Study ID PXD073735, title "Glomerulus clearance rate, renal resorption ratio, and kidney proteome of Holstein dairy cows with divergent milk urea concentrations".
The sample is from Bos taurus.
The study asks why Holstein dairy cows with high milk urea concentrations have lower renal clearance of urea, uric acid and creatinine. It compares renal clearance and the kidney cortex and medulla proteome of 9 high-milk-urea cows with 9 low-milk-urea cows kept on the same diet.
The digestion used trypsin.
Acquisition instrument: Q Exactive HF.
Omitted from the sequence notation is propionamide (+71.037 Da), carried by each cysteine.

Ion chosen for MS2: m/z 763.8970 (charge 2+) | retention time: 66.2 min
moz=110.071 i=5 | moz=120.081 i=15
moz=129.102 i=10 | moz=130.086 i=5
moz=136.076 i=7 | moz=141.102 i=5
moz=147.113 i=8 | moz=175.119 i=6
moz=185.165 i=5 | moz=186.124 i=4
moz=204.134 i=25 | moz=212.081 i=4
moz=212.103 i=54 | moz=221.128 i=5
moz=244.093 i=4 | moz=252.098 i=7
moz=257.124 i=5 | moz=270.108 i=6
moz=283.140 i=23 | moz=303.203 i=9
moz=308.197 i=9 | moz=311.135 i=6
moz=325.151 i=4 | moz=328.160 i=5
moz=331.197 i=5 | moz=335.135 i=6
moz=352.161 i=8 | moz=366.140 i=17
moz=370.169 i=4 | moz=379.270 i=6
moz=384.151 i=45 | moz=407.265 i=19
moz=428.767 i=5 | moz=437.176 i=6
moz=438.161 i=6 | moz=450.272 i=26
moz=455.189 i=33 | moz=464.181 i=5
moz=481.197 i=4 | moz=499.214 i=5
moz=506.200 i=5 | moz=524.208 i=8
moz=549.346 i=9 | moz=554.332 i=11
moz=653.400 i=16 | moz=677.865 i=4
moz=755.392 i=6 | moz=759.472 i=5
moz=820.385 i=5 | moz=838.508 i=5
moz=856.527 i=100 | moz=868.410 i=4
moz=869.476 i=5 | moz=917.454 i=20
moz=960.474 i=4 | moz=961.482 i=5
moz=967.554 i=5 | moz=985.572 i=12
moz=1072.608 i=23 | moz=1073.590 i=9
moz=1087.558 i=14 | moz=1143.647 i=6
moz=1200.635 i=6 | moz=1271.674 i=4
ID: (fo)-GSPNASEPPLVFVGK
Match confidence: leaning
Alternative assignments: GS(fo)PNASEPPLVFVGK - doubtful
Observed mass: 1525.779 Da
Fragment annotation under the best match: y1 (147.11) | y2 (204.13) | y3 (303.20) | y4 (450.27) | y5 (549.35) | y7 (759.47) | y8 (856.53) | y8++ (428.77) | y9 (985.57) | y10 (1072.61) | y11 (1143.65) | y13++ (677.87) | b3 (270.11) | b4 (384.15) | b5 (455.19) | y1-H2O (129.10) | y1-NH3 (130.09) | y2-H2O (186.12) | y9-H2O (967.55) | b3-H2O (252.10) | b4-H2O (366.14) | b5-H2O (437.18) | b5-NH3 (438.16) | b6-H2O (524.21) | precursor-NH3++ (755.39) | int. PN (212.10) | int. PNA (283.14) | int. PPL (308.20) | int. SPNA (370.17) | int. PPLV (407.27) | int. PNASE (499.21) | int. PPLVF (554.33) | int. PPLVFV (653.40) | F immonium (120.08)